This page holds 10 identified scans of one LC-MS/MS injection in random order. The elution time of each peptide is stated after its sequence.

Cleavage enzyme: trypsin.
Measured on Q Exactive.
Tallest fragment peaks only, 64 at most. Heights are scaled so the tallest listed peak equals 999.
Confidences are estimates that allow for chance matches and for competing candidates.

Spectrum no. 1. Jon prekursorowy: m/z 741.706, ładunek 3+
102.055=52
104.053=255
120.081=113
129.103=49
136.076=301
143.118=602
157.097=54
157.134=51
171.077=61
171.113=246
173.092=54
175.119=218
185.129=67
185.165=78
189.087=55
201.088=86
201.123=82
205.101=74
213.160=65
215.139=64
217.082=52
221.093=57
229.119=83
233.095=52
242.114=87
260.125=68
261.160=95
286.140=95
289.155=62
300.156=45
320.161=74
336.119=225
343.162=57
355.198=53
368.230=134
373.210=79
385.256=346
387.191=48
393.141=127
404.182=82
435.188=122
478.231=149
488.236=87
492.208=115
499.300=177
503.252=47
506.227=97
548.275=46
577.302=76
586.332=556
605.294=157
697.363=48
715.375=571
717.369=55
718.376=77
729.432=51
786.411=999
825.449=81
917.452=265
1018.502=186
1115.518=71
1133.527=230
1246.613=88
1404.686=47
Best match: GIDGYVITSALDTMAESNPLR [firm]
Ion assignments:
786.41 → y7
143.12 → a2
715.38 → y6
586.33 → y5
385.26 → y3
136.08 → Imm-Y
917.45 → y8
104.05 → Imm-M
171.11 → b2
1133.53 → y10
336.12 → int DGY
175.12 → y1
1018.50 → y9
499.30 → y4
605.29 → b6
478.23 → a5
368.23 → y3-17
435.19 → int DGYV
506.23 → b5
286.14 → b3
1246.61 → y11
242.11 → int TSA-18
201.09 → int AE
229.12 → int ID
201.12 → int ID-28
373.21 → int ITSA
185.17 → int VI-28
718.38 → b7
577.30 → a6
320.16 → int GYV
205.10 → int TM-28
1115.52 → y10-18
260.13 → int TSA
185.13 → int AL
213.16 → int VI
215.14 → int IT
171.08 → int TS-18
343.16 → b4
221.09 → int GY
189.09 → int TS
173.09 → int AE-28
217.08 → int DT
102.06 → Imm-E
233.10 → int TM
157.13 → int AL-28
387.19 → int SALD
697.36 → y6-18
1404.69 → y13
300.16 → int ALD
Recorded at 56.5 min

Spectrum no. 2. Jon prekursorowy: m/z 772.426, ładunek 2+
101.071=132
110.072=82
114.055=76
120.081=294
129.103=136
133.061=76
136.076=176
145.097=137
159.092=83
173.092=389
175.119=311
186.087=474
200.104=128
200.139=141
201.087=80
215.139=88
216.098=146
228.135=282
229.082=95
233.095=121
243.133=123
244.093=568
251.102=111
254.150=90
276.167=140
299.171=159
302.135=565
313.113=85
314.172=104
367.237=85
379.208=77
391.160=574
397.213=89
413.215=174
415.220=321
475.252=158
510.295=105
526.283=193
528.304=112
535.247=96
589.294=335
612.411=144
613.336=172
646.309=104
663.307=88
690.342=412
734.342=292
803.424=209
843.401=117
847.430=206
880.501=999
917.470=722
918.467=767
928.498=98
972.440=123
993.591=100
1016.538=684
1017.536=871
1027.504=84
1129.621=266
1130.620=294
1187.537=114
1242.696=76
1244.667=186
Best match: TAELLVNITPSETR [good]
Ion assignments:
1017.54 → y9 13C
918.47 → y8 13C
917.47 → y8
1016.54 → y9
302.14 → b3
690.34 → y6
173.09 → b2
589.29 → y5
415.22 → b4
175.12 → y1
1130.62 → y10 13C
1129.62 → y10
803.42 → y7
276.17 → y2
145.10 → a2
528.30 → b5
510.30 → b5-18
314.17 → int AEL
397.21 → b4-18
1242.70 → y11
Recorded at 37.1 min

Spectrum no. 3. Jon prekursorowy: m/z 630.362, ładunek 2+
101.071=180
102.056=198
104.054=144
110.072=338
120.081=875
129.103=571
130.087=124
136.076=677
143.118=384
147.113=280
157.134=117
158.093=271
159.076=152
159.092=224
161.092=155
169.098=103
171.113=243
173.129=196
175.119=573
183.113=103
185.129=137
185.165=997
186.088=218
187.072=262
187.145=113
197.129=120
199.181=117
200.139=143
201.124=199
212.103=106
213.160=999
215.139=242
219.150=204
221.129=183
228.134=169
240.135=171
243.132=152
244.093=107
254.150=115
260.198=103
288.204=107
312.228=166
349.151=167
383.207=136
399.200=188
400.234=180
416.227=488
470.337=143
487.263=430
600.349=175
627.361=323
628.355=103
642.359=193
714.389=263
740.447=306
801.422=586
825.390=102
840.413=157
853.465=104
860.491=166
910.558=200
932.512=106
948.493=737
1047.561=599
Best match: VIVFSNLAPGSR [firm]
Ion assignments:
213.16 → b2
185.17 → a2
120.08 → Imm-F
948.49 → y9
1047.56 → y10
801.42 → y8
175.12 → y1
416.23 → y4
487.26 → y5
158.09 → y1-17
714.39 → y7
642.36 → b6-18
399.20 → y4-17
600.35 → y6
228.13 → int NL
349.15 → int FSN
312.23 → b3
200.14 → int NL-28
185.13 → int LA
157.13 → int LA-28
169.10 → int AP
Recorded at 36.5 min

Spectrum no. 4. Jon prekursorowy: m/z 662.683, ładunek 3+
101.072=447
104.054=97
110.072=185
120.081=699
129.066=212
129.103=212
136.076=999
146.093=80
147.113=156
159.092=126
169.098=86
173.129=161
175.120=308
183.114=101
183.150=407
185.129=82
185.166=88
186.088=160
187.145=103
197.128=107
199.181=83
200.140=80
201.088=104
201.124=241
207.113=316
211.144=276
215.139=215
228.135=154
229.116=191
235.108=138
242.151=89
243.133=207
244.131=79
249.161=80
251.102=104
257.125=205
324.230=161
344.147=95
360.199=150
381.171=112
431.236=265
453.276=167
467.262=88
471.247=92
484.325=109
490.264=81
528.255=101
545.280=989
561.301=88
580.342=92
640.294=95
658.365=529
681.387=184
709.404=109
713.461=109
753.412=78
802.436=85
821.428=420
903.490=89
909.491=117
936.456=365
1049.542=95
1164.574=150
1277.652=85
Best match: AGQPILELDLDYLNANAR [firm]
Ion assignments:
136.08 → Imm-Y
545.28 → y5
658.37 → y6
101.07 → a2
821.43 → y7
183.15 → int PI-28
936.46 → y8
175.12 → y1
211.14 → int PI
431.24 → y4
215.14 → int LE-28
129.07 → b2
243.13 → int LE
257.13 → b3
681.39 → int PILELD
324.23 → int PIL
186.09 → int GQ
228.14 → int LN
360.20 → y3
1164.57 → y10
528.26 → y5-17
1049.54 → y9
344.15 → int DLD
471.25 → int LELD
580.34 → b6
467.26 → b5
1277.65 → y11
200.14 → int LN-28
Recorded at 53.0 min

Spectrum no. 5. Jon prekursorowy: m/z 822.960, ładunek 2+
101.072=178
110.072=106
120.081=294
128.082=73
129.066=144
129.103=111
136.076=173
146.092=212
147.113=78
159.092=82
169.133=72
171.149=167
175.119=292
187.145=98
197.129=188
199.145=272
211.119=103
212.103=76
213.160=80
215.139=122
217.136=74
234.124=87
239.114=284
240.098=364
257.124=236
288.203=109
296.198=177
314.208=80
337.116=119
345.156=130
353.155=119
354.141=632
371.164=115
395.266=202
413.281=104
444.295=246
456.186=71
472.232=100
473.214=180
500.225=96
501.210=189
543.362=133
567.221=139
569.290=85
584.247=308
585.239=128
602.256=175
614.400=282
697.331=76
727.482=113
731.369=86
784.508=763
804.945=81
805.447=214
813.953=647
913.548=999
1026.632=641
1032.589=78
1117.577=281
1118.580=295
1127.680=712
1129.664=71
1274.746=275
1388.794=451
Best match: QQNFTIEGLAVGVIR [firm]
Ion assignments:
913.55 → y9
784.51 → y8
1127.68 → y11
813.95 → parent-18^2
1026.63 → y10
354.14 → b3-17
1388.79 → y13
240.10 → b2-17
120.08 → Imm-F
175.12 → y1
239.11 → b2-18
614.40 → y6
1274.75 → y12
444.30 → y4
257.12 → b2
501.21 → b4-17
197.13 → int TI-18
101.07 → a1
602.26 → b5-17
543.36 → y5
215.14 → int TI
353.16 → b3-18
371.16 → b3
727.48 → y7
288.20 → y2
187.15 → int TI-28
500.23 → b4-18
213.16 → int VI
Recorded at 50.3 min

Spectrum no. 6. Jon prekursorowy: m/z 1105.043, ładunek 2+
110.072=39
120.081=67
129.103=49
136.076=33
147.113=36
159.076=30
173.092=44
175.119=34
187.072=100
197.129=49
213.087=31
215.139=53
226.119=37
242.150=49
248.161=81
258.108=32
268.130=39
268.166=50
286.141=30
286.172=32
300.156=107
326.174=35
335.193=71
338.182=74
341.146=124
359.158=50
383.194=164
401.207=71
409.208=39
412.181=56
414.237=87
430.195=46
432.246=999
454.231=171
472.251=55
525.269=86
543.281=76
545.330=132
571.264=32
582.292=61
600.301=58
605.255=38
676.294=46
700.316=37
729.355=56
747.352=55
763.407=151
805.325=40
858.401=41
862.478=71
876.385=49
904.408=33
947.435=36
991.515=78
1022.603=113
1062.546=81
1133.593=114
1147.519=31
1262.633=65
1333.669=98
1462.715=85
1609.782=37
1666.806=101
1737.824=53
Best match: DALTAAGFEAEAAEVSMIPSTK [firm]
Ion assignments:
432.25 → y4
454.23 → b5-18
383.19 → b4-18
763.41 → y7
545.33 → y5
1133.59 → y11
300.16 → b3
1666.81 → y16
187.07 → b2
1333.67 → y13
414.24 → y4-18
525.27 → b6-18
1462.72 → y14
1062.55 → y10
248.16 → y2
991.52 → y9
543.28 → b6
401.21 → b4
335.19 → y3
862.48 → y8
120.08 → Imm-F
1262.63 → y12
582.29 → b7-18
600.30 → b7
729.36 → b8-18
215.14 → int LT
1737.82 → y17
129.10 → y1-18
197.13 → int LT-18
173.09 → int TA
858.40 → b9-18
268.13 → int PST-18
1609.78 → y15
147.11 → y1
1147.52 → b12
286.14 → int PST
159.08 → a2
Recorded at 52.6 min

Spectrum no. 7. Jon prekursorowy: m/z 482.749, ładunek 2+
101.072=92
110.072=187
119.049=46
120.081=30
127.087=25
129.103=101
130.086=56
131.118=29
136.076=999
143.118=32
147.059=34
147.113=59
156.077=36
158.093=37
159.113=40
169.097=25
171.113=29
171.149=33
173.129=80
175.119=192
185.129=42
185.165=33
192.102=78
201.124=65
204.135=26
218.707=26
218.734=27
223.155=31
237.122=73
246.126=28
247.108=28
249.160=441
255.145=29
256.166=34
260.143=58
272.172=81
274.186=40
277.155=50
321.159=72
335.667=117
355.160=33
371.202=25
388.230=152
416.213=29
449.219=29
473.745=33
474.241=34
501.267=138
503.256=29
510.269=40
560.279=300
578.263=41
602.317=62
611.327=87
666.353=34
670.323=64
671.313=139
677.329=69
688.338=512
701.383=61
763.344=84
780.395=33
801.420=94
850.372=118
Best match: YLQGDNVR [firm]
Ion assignments:
136.08 → Imm-Y
688.34 → y6
249.16 → a2
560.28 → y5
175.12 → y1
388.23 → y3
671.31 → y6-17
335.67 → y6-18^2
801.42 → y7
101.07 → Imm-Q
670.32 → y6-18
277.16 → b2
274.19 → y2
158.09 → y1-17
473.75 → parent-18^2
503.26 → y4
371.20 → y3-17
Recorded at 18.0 min

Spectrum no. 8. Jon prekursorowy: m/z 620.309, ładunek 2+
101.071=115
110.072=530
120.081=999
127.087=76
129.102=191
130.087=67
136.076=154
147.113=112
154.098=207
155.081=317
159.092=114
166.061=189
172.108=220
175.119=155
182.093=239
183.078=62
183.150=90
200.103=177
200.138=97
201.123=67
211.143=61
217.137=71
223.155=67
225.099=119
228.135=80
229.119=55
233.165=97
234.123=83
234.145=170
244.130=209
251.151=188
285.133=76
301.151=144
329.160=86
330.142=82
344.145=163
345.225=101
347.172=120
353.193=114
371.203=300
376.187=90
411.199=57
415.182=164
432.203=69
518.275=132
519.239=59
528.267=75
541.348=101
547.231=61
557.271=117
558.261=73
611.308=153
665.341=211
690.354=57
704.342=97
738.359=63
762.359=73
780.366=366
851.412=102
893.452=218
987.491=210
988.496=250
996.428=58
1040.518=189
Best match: QAFLDFFHSK [good]
Ion assignments:
120.08 → Imm-F
110.07 → Imm-H
780.37 → y6
371.20 → y3
182.09 → b2-18
172.11 → a2
893.45 → y7
665.34 → y5
129.10 → y1-18
1040.52 → y8
200.10 → b2
234.15 → y2
611.31 → parent-18^2
518.28 → y4
347.17 → b3
225.10 → int HS
557.27 → b5-18
101.07 → a1
353.19 → y3-18
147.11 → y1
851.41 → b7-18
704.34 → b6-18
376.19 → int FLD
329.16 → b3-18
330.14 → b3-17
285.13 → int FH
558.26 → b5-17
762.36 → y6-18
432.20 → int FFH
201.12 → int LD-28
130.09 → y1-17
183.08 → b2-17
547.23 → int DFFH
519.24 → int FFHS
229.12 → int LD
Recorded at 43.8 min

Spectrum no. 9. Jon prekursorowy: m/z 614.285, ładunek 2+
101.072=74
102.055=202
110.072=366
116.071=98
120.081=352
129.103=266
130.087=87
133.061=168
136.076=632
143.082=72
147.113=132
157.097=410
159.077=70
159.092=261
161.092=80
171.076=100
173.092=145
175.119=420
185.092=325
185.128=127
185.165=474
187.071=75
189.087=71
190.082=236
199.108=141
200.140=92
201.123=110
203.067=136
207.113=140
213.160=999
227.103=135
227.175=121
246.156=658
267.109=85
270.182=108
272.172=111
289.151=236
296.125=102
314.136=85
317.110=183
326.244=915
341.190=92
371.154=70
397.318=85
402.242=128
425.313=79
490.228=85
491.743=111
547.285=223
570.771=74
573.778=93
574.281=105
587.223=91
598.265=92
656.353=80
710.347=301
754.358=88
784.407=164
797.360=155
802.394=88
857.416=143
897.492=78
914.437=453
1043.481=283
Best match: SPEGFYSVDAR [firm]
Ion assignments:
246.16 → y2
136.08 → Imm-Y
914.44 → y8
175.12 → y1
157.10 → a2
120.08 → Imm-F
185.09 → b2
710.35 → y6
1043.48 → y9
547.29 → y5
102.06 → Imm-E
857.42 → y7
296.13 → b3-18
314.14 → b3
570.77 → y10^2
371.15 → b4
Recorded at 27.7 min

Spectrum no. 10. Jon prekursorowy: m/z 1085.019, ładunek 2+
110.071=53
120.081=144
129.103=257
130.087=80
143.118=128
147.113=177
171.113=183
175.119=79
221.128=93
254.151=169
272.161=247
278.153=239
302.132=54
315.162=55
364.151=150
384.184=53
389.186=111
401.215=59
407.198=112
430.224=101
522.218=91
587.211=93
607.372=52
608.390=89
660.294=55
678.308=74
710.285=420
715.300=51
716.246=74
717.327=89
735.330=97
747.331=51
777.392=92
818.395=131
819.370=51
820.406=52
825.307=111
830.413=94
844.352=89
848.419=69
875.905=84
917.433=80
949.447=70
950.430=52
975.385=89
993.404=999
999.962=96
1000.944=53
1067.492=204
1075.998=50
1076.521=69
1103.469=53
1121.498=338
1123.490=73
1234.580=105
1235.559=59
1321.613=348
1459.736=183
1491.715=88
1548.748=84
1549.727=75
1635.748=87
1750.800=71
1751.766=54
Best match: GLTFDSGGISIKPADGMDEMK [firm]
Ion assignments:
993.40 → y9
710.29 → y6
1321.61 → y12
1121.50 → y10
129.10 → y1-18
272.16 → b3
278.15 → y2
171.11 → b2
1459.74 → b15
147.11 → y1
254.15 → b3-18
364.15 → int TFD
120.08 → Imm-F
818.40 → y16^2
143.12 → a2
407.20 → y3
389.19 → y3-18
825.31 → y7
1234.58 → y11
735.33 → b8
999.96 → y19^2
830.41 → b9-18
587.21 → int PADGMD
522.22 → y4
717.33 → b8-18
975.39 → y9-18
1491.72 → y14
875.91 → y17^2
1548.75 → y15
130.09 → y1-17
917.43 → b10-18
678.31 → b7
1750.80 → y17
949.45 → y18^2
848.42 → b9
401.22 → b4-18
660.29 → b7-18
1076.00 → parent-18^2
Recorded at 40.1 min